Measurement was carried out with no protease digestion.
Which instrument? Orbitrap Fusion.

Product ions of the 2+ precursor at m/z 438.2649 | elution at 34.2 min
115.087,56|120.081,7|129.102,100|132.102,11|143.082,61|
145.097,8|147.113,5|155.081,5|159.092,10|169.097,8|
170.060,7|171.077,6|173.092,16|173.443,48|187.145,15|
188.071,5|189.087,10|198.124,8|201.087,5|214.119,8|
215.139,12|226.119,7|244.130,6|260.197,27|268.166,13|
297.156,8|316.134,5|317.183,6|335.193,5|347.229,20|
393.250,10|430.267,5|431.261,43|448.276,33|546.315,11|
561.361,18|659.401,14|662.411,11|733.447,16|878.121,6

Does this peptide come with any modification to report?
Negative.

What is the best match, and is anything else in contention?
1. AAATLTSKL	0.99

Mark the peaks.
[(115.09, "a2"), (132.10, "y1"), (143.08, "b2"), (145.10, "int AT-CO"), (155.08, "int AT-H2O"), (171.08, "int TS-H2O"), (173.09, "int AT"), (187.15, "int TL-CO"), (189.09, "int TS"), (214.12, "b3"), (215.14, "int TL"), (226.12, "int AAT-H2O"), (244.13, "int AAT"), (260.20, "y2"), (297.16, "b4-H2O"), (317.18, "int TSK"), (347.23, "y3"), (430.27, "y4-H2O"), (448.28, "y4"), (561.36, "y5"), (662.41, "y6"), (733.45, "y7")]

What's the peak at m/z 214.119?
What appears at m/z 214.119 is b3, namely the first 3 residues (AAA), charge 1+.